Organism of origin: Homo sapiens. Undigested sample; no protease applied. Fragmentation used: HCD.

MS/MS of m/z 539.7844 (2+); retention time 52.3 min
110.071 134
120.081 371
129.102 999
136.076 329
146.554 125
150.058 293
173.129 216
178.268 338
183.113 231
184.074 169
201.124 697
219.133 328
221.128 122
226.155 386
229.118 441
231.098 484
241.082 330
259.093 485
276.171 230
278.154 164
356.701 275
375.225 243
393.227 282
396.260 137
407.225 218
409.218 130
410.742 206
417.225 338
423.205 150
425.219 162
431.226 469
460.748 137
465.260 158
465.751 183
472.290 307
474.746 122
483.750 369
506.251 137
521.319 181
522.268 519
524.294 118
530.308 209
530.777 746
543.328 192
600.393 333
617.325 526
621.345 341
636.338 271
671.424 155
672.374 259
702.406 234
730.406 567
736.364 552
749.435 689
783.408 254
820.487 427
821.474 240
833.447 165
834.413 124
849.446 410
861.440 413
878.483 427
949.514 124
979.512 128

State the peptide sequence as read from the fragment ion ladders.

Neutral mass 1077.554 Da (precursor m/z 539.7844, 2+).

Beginning at water plus a proton (19.018), read the y ions from the C-terminus:
y1 150.058: +131.040 = M
y2 278.154: +128.096 = K
y3 425.219: +147.065 = F
y4 524.294: +99.075 = V
y6 749.435: +225.141 = a gap (could be K + P, in either order)
y7 820.487: +71.052 = A
y8 949.514: +129.027 = E
From the last y ion to the whole peptide (MH+): 129.05 = E

Sequence with mass gaps: EEA<gap 225.141>VFKM.

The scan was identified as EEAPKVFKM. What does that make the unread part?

Gap 225.141 -> PK (225.148)
The peptide's calculated mass is 1077.553 Da.

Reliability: 99%
Annotation: 120.081 is imm. F, 150.058 is y(1), 231.098 is a(2), 241.082 is b(2)-18, 259.093 is b(2), 278.154 is y(2), 375.225 is y(6)(2+), 396.260 is internal APKV, 410.742 is y(7)(2+), 425.219 is y(3), 465.260 is b(8)(2+), 472.290 is internal PKVF, 524.294 is y(4), 530.777 is precursor-18(2+), 600.393 is internal PKVFK, 636.338 is b(6)-18, 749.435 is y(6), 783.408 is b(7)-18, 820.487 is y(7), 949.514 is y(8)